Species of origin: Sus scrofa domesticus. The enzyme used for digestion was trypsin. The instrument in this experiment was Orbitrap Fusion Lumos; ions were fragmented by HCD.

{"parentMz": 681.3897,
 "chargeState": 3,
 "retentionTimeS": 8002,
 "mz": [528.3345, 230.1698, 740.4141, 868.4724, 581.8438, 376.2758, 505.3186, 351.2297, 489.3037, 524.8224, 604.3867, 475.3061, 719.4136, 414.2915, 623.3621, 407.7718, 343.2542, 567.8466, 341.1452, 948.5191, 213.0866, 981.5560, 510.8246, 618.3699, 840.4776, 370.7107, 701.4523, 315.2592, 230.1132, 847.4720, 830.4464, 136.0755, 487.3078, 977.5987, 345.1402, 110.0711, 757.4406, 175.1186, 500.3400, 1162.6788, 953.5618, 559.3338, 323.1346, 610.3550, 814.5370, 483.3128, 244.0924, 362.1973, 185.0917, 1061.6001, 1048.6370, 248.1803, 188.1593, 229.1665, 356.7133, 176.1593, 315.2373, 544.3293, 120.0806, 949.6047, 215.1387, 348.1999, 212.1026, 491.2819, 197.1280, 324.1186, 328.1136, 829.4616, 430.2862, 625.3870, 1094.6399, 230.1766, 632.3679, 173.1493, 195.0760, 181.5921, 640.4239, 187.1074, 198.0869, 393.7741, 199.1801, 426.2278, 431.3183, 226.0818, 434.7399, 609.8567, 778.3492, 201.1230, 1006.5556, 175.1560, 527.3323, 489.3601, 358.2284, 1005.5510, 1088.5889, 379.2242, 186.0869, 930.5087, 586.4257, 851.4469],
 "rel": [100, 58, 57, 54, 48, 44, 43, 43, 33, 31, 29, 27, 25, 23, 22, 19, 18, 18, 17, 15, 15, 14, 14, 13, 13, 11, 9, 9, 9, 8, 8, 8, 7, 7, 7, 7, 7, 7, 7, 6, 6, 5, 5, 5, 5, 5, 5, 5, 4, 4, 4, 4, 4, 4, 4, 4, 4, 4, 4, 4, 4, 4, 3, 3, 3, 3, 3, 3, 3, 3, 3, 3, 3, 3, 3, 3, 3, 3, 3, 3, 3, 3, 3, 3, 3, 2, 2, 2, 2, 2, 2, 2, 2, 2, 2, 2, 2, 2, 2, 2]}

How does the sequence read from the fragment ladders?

Given a precursor m/z of 681.3897 and a charge of 3+, the neutral mass equals 2041.147 Da.

Beginning at water plus a proton (19.018), read the y ions from the C-terminus:
y1 376.2758: +357.2580 = K(+229.16)
y2 505.3186: +129.0428 = E
y3 604.3867: +99.0681 = V
y4 719.4136: +115.0269 = D
y5 847.4720: +128.0584 = Q
y6 948.5191: +101.0471 = T
y7 1061.6001: +113.0810 = L/I
MH+ exceeds the last y ion by 980.55, corresponding to unidentified residues

b series read N-terminus first; origin at a proton (1.007):
b1 343.2542: +342.2469 = L/I with the terminal +229.16
b2 414.2915: +71.0373 = A
b3 528.3345: +114.0430 = N
b4 625.3870: +97.0525 = P
b5 740.4141: +115.0271 = D
b6 868.4724: +128.0583 = Q
b7 981.5560: +113.0836 = L/I
b8 1094.6399: +113.0839 = L/I

We match the spectrum to [TMT6plex]-IANPDQLLTQDVEK[TMT6plex], calculated mass 2041.146 Da. Note that the steps do not separate L from I.

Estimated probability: 0.99
Fragment annotation: 376.2758: y1 +K[TMT6plex]; 505.3186: y2 +E; 604.3867: y3 +V; 719.4136: y4 +D; 847.4720: y5 +Q; 948.5191: y6 +T; 1061.6001: y7 +L; 343.2542: b1 +[TMT6plex]-I; 414.2915: b2 +A; 528.3345: b3 +N; 625.3870: b4 +P; 740.4141: b5 +D; 868.4724: b6 +Q; 981.5560: b7 +L; 1094.6399: b8 +L; 487.3078: y2-H2O; 829.4616: y5-H2O; 830.4464: y5-NH3; 930.5087: y6-H2O; 851.4469: b6-NH3; 315.2592: a1; 500.3400: a3; 840.4776: a6; 953.5618: a7; 185.0917: internal PD-CO; 186.0869: internal AN; 197.1280: internal LT-H2O; 212.1026: internal NP; 213.0866: internal PD; 215.1387: internal LT; 230.1132: internal TQ; 244.0924: internal DQ; 341.1452: internal PDQ; 345.1402: internal TQD; 230.1698: cleaved tag